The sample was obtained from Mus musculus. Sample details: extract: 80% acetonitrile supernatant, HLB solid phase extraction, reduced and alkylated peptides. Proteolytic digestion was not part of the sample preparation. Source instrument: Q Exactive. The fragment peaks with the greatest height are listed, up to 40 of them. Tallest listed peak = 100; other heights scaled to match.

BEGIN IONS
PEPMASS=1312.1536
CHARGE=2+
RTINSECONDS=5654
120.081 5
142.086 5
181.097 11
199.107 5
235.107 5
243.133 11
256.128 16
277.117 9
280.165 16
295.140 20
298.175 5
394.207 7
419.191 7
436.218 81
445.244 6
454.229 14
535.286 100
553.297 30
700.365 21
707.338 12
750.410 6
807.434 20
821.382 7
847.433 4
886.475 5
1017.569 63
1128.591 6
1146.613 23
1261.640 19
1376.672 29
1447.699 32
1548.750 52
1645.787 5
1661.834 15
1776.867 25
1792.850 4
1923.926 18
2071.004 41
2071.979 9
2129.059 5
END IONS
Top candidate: (+42.01)-VNPTVFFDITADDEPLGRVSFEL
Estimated confidence: 0.99
Other contenders: nothing close
Formula: C120H179N27O39 | Share of listed intensity explained: 91% | Protein: Peptidyl-prolyl cis-trans isomerase A (Ppia, P17742) | Taxon: Mus musculus | Stretches of unproven order: P3-T4, P15-L16, R18-V19, S20-L23
Assignments:
- y(6), 750.410
- y(7), 807.434
- y(9), 1017.569
- y(10), 1146.613
- y(11), 1261.640
- y(12), 1376.672
- y(13), 1447.699
- y(14), 1548.750
- y(15), 1661.834
- y(16), 1776.867
- y(17), 1923.926
- y(18), 2071.004
- b(1), 142.086
- b(2), 256.128
- b(4), 454.229
- b(5), 553.297
- b(6), 700.365
- b(7), 847.433
- b(19), 2129.059
- y(2)-18, 243.133
- b(4)-18, 436.218
- b(5)-18, 535.286
- internal PT-18, 181.097
- internal PT, 199.107
- internal SF, 235.107
- internal FE, 277.117
- internal PTV-18, 280.165
- internal PTV, 298.175
- internal PTVF, 445.244
- internal PTVFFD, 707.338
- imm(F), 120.081